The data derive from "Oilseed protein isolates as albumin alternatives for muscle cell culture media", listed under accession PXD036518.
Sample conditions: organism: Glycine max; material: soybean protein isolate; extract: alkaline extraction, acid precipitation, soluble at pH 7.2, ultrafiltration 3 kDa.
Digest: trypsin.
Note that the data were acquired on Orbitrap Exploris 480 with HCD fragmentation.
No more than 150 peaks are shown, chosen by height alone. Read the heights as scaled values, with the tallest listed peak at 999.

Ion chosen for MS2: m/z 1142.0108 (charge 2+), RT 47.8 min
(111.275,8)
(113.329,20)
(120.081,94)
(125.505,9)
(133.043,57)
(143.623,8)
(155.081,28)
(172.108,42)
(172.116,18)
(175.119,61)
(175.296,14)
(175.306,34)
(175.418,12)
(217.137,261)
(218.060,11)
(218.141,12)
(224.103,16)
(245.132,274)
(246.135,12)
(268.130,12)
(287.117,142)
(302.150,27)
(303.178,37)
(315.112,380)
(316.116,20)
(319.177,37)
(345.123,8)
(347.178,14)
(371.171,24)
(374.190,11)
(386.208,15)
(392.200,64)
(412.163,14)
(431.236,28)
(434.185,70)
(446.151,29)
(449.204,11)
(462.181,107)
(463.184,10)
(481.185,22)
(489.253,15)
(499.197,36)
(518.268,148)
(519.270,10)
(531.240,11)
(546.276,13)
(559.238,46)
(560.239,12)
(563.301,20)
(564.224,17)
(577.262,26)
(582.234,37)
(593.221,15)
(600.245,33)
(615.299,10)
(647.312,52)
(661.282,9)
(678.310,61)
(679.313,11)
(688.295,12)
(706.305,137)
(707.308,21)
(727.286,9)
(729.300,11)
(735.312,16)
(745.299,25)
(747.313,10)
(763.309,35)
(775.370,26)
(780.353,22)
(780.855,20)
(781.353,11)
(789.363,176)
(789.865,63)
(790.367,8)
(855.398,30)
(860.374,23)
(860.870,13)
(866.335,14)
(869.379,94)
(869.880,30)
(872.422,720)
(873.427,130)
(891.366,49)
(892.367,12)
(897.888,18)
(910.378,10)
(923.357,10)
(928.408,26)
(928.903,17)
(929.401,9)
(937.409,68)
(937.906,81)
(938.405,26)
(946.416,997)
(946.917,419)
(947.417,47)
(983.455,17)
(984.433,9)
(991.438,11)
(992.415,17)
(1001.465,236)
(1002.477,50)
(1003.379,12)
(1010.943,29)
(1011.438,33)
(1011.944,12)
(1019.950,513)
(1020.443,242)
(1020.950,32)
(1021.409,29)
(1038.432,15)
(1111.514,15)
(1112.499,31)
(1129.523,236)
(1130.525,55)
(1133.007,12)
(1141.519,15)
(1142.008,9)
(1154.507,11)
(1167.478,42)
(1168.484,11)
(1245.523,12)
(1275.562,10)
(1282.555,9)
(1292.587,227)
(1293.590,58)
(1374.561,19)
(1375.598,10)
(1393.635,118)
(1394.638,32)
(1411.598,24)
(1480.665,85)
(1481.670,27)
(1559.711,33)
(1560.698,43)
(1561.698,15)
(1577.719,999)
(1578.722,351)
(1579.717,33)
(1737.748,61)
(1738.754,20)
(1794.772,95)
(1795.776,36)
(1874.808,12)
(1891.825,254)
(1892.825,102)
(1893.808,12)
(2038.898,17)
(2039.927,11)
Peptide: MIFPGC(cam)PSTYQEPQESQQR (confident, 99%)
Modifications: carbamidomethylation on C6
Measured neutral mass: 2282.007 Da
Order taken from the database: M1-I2
Annotated peaks:
175.119,y1
303.178,y2
431.236,y3
518.268,y4
647.312,y5
775.370,y6
872.422,y7
1001.465,y8
1129.523,y9
1292.587,y10
1393.635,y11
1480.665,y12
1577.719,y13
789.363,y13(2+)
1737.748,y14
869.379,y14(2+)
1794.772,y15
897.888,y15(2+)
1891.825,y16
946.416,y16(2+)
2038.898,y17
1019.950,y17(2+)
245.132,b2
392.200,b3
489.253,b4
546.276,b5
706.305,b6
991.438,b9
1154.507,b10
1282.555,b11
1411.598,b12
855.398,y7-17
983.455,y8-18
984.433,y8-17
1111.514,y9-18
1112.499,y9-17
1275.562,y10-17
1559.711,y13-18
1560.698,y13-17
780.353,y13-18(2+)
860.374,y14-18(2+)
1874.808,y16-17
937.409,y16-18(2+)
1010.943,y17-18(2+)
374.190,b3-18
688.295,b6-18
217.137,a2
678.310,a6
1133.007,precursor-18(2+)
1142.008,precursor(2+)
155.081,int(PG)
218.060,int(GC(cam))
302.150,int(FPG)
315.112,int(PGC(cam))
345.123,int(C(cam)PS)
412.163,int(PGC(cam)P)
449.204,int(PSTY)
462.181,int(FPGC(cam))
499.197,int(PGC(cam)PS)
577.262,int(PSTYQ)
600.245,int(PGC(cam)PST)
120.081,imm. F
133.043,imm. C(cam)
218.141,a2 M+1
246.135,b2 M+1
316.116,int(PGC(cam)) M+1
463.184,int(FPGC(cam)) M+1
519.270,y4 M+1
679.313,a6 M+1
707.308,b6 M+1
780.855,y13-18(2+) M+1
781.353,y13-18(2+) M+2
789.865,y13(2+) M+1
790.367,y13(2+) M+2
860.870,y14-18(2+) M+1
869.880,y14(2+) M+1
873.427,y7 M+1
937.906,y16-18(2+) M+1
938.405,y16-18(2+) M+2
946.917,y16(2+) M+1
947.417,y16(2+) M+2
1002.477,y8 M+1
1011.438,y17-18(2+) M+1
1011.944,y17-18(2+) M+2
1020.443,y17(2+) M+1
1020.950,y17(2+) M+2
1130.525,y9 M+1
1293.590,y10 M+1
1394.638,y11 M+1
1481.670,y12 M+1
1561.698,y13-17 M+1
1578.722,y13 M+1
1579.717,y13 M+2
1738.754,y14 M+1
1795.776,y15 M+1
1892.825,y16 M+1